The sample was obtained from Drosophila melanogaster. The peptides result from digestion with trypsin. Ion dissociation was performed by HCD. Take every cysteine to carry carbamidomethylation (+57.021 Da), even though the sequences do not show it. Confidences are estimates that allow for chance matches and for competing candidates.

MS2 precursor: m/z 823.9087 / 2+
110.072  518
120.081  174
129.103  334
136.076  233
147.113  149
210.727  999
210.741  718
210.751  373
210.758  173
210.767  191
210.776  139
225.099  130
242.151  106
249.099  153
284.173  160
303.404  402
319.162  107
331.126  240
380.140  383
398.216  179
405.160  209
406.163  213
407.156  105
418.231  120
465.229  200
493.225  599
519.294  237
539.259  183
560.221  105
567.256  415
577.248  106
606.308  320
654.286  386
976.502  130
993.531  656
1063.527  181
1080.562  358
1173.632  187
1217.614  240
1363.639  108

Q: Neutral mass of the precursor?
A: Neutral mass: 1645.803 Da; formula: (m/z − 1.00728) × 2.

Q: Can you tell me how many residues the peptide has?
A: It has 15 residues.

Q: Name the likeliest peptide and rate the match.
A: SGGEVHSPAQLWNHK
Probability correct: 99%

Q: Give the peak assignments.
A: 147.113 y1 +K, 284.173 y2 +H, 398.216 y3 +N, 993.531 y8, 1080.562 y9 +S, 1217.614 y10 +H, 331.126 b4, 567.256 b6 +VH, 654.286 b7 +S, 1063.527 b11, 1363.639 b13 +WN, 129.103 y1-H2O, 976.502 y8-NH3, 539.259 a6, 110.072 immonium H